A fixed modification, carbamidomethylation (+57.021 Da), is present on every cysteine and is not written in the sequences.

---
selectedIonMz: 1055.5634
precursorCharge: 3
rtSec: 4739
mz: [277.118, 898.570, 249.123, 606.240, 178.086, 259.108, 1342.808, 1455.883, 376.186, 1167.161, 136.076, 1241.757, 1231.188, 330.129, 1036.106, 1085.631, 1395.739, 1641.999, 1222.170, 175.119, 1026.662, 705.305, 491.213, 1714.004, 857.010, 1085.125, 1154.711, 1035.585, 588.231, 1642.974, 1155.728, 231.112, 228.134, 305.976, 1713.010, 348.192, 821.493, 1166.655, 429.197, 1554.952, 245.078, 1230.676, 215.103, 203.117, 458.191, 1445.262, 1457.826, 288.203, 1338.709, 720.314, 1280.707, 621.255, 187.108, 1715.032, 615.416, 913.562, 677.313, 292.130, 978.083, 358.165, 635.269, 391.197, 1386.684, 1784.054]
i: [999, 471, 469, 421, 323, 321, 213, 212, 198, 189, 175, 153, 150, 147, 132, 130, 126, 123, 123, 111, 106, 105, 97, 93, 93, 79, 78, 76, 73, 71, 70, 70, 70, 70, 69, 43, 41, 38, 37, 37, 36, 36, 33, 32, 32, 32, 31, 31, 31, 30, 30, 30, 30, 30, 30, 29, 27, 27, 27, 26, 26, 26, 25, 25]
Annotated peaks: 175.119 -> y(1)+ | 288.203 -> y(2)+ | 615.416 -> y(5)+ | 898.570 -> y(8)+ | 1026.662 -> y(9)+ | 1154.711 -> y(10)+ | 1241.757 -> y(11)+ | 1342.808 -> y(12)+ | 1455.883 -> y(13)+ | 1554.952 -> y(14)+ | 1641.999 -> y(15)+ | 821.493 -> y(15)++ | 1713.010 -> y(16)+ | 857.010 -> y(16)++ | 913.562 -> y(17)++ | 978.083 -> y(18)++ | 1035.585 -> y(19)++ | 1085.125 -> y(20)++ | 1166.655 -> y(21)++ | 1230.676 -> y(22)++ | 277.118 -> b(2)+ | 376.186 -> b(3)+ | 491.213 -> b(4)+ | 606.240 -> b(5)+ | 705.305 -> b(6)+ | 1222.170 -> y(22)-NH3++ | 259.108 -> b(2)-H2O+ | 588.231 -> b(5)-H2O+ | 178.086 -> a(1)+ | 249.123 -> a(2)+ | 348.192 -> a(3)+ | 677.313 -> a(6)+ | 187.108 -> SV internal | 215.103 -> VD internal | 228.134 -> VQ internal | 245.078 -> DE internal | 292.130 -> QY internal | 330.129 -> VDD internal | 391.197 -> VQY internal | 429.197 -> VDDV internal | 136.076 -> Y immonium | 1085.631 -> y(20)++ M+1 | 1714.004 -> y(16)+ M+1
Best hit: (ac)-YAVDDVQYVDEIASVLTSQKPSVLLTLR
Confidence: strong, 90%
Chemical formula: C142H230N34O47
Theoretical neutral mass: 3163.6653 Da
Mass error: +1.0 ppm
Share of listed intensity explained: 83%
Protein's organism: Homo sapiens

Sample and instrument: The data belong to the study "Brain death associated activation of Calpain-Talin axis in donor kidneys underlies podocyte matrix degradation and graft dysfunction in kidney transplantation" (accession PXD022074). Source species: Homo sapiens. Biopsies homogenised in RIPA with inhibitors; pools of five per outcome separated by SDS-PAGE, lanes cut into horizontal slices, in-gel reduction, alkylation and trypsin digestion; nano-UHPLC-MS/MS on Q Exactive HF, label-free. Proteolytic enzyme: trypsin. Acquired on Q Exactive HF.